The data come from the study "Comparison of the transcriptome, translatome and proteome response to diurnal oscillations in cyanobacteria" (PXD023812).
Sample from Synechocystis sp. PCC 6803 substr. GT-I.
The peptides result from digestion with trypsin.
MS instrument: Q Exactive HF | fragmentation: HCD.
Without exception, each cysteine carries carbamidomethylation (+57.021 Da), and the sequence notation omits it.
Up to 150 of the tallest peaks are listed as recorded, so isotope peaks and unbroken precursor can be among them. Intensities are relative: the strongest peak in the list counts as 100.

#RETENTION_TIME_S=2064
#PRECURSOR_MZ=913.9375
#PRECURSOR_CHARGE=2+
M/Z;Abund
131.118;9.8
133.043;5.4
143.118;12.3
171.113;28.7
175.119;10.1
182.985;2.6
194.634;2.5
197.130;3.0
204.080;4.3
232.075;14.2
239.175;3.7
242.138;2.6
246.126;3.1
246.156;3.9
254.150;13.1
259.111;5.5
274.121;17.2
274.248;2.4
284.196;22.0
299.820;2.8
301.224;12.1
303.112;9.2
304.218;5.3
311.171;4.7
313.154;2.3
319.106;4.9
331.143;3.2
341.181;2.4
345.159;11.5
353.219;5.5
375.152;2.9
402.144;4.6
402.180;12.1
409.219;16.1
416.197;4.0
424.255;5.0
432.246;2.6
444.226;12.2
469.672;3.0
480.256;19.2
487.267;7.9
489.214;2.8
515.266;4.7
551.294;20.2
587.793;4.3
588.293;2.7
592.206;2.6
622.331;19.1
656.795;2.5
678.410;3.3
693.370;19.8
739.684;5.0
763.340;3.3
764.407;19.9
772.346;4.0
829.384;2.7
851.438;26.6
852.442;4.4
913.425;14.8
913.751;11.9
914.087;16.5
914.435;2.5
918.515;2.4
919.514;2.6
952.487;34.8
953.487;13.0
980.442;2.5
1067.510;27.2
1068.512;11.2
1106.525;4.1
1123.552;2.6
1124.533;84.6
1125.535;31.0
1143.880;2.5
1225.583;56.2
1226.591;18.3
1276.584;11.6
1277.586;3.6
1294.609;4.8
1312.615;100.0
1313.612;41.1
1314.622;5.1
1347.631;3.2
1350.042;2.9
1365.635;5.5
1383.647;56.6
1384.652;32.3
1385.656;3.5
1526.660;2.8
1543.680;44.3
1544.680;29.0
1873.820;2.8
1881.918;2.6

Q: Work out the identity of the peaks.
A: 175.119 y1, 246.156 y2, 409.219 y3, 480.256 y4, 551.294 y5, 622.331 y6, 693.370 y7, 764.407 y8, 851.438 y9, 952.487 y10, 1067.510 y11, 1124.533 y12, 1225.583 y13, 1312.615 y14, 1383.647 y15, 1543.680 y16, 772.346 y16²⁺, 171.113 b2, 284.196 b3, 444.226 b4, 515.266 b5, 1276.584 b14, 1347.631 b15, 1106.525 y12-H2O, 1294.609 y14-H2O, 1365.635 y15-H2O, 1526.660 y16-NH3, 763.340 y16-H2O²⁺, 143.118 a2, 487.267 a5, 204.080 int CA-CO, 232.075 int CA, 246.126 int IC-CO, 274.121 int IC, 319.106 int CAS, 345.159 int ICA, 375.152 int TGN[Deamidated]T, 133.043 imm(C(cam)), 852.442 y9+i, 953.487 y10+i, 1068.512 y11+i, 1125.535 y12+i, 1226.591 y13+i, 1277.586 b14+i, 1313.612 y14+i, 1314.622 y14+2i, 1384.652 y15+i, 1385.656 y15+2i, 1544.680 y16+i

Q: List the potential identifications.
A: AVICASTGN[Deamidated]TSAAAAAYAR
ID confidence: 0.99

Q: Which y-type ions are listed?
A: y1, y2, y3, y4, y5, y6, y7, y8, y9, y10, y11, y12, y13, y14, y15 and y16.

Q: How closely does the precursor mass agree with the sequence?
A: The theoretical m/z is 913.9387, which gives an error of -1.3 ppm.

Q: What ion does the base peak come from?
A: That peak, m/z 1312.615, is y14: the last 14 residues (STGNTSAAAAAYAR), charge 1+.